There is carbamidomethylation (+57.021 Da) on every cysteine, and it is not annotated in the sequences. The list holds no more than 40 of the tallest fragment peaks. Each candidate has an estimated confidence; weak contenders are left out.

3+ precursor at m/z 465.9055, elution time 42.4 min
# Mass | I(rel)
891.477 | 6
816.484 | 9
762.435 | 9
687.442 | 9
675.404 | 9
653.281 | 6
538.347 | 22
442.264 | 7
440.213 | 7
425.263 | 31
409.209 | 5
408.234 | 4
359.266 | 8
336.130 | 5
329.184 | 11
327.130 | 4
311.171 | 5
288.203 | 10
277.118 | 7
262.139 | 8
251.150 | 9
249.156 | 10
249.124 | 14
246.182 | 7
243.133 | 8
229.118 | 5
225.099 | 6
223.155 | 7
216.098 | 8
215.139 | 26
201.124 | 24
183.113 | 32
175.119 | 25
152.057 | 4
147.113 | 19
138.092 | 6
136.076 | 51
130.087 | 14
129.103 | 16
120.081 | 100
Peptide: EVFEESHIHIR (near certain, 99%)
Elemental formula: C62H94N18O19 | Precursor error: +0.3 ppm | Bonds covered: 8 of 10 | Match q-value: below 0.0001 | Species: Proteus mirabilis | Measured neutral mass: 1394.695 Da | Stretches of unproven order: E1-V2, F3-E4
Explained peaks:
- Imm-F, 120.081
- y1, 175.119
- a2, 201.124
- internal HI-CO, 223.155
- internal SH, 225.099
- b2, 229.118
- internal FE-CO, 249.124
- internal HI, 251.150
- internal FE, 277.118
- y2, 288.203
- y3-NH3, 408.234
- y3, 425.263
- y4, 538.347
- y5, 675.404
- y6, 762.435
- y7, 891.477

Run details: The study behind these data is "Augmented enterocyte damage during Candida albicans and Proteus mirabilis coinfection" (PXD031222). The study covers Candida albicans and Proteus mirabilis HI4320. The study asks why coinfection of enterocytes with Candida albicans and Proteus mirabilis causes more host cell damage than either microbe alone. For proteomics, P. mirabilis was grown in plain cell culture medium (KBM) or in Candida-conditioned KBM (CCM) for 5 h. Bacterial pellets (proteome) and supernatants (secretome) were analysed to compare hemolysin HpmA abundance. Experimental condition: strain: HI4320; medium: KBM cell culture medium; treatment: none (unconditioned medium); time: 5 h. Proteins were proteolysed with trypsin. The peptides were measured on Q Exactive HF.